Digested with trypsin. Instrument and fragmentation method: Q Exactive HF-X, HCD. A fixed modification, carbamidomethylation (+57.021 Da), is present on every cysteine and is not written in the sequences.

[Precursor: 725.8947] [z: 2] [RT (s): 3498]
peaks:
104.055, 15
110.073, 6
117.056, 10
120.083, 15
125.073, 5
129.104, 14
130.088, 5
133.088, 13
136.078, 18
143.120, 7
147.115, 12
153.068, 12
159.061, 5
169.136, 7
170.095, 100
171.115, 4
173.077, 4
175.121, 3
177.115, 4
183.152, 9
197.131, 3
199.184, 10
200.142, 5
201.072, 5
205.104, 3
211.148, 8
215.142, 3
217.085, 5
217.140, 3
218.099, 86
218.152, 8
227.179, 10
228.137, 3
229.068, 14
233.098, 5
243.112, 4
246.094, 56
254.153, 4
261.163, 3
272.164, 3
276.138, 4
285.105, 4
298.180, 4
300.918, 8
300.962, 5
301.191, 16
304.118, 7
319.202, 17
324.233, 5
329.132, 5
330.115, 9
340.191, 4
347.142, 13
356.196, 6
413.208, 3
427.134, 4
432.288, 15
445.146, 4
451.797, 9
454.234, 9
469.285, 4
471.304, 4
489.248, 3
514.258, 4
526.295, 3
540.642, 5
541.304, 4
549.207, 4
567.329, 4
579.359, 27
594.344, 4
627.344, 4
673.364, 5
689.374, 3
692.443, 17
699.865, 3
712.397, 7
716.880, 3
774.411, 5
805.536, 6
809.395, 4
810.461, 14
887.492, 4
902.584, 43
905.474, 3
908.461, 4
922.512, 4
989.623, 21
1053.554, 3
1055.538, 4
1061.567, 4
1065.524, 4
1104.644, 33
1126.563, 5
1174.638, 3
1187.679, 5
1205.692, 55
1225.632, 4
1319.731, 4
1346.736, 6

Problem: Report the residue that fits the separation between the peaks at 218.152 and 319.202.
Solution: gap=101.050; residue=threonine (T); residue mass=101.048

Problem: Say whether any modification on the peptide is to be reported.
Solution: The answer is no.

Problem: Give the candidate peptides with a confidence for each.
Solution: {"NMTDSPIIFLTAK": "99%"}

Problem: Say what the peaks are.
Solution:
147.115	y1
218.152	y2
319.202	y3
432.288	y4
579.359	y5
692.443	y6
805.536	y7
902.584	y8
451.797	y8(2+)
989.623	y9
1104.644	y10
1205.692	y11
246.094	b2
347.142	b3
549.207	b5
129.104	y1-18
130.088	y1-17
200.142	y2-18
301.191	y3-18
1187.679	y11-18
594.344	y11-18(2+)
229.068	b2-17
329.132	b3-18
330.115	b3-17
445.146	b4-17
218.099	a2
183.152	internal PI-28
197.131	internal LT-18
199.184	internal II-28
205.104	internal MT-28
211.148	internal PI
215.142	internal LT
217.085	internal TD
227.179	internal II
233.098	internal MT
261.163	internal IF
298.180	internal SPI
304.118	internal TDS
324.233	internal PII
413.208	internal DSPI
471.304	internal PIIF
104.055	M immonium
120.083	F immonium

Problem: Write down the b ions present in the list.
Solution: b2, b3 and b5.

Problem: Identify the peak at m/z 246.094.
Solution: The peak at m/z 246.094 comes from b2, that is, the first 2 residues (NM), charge 1+.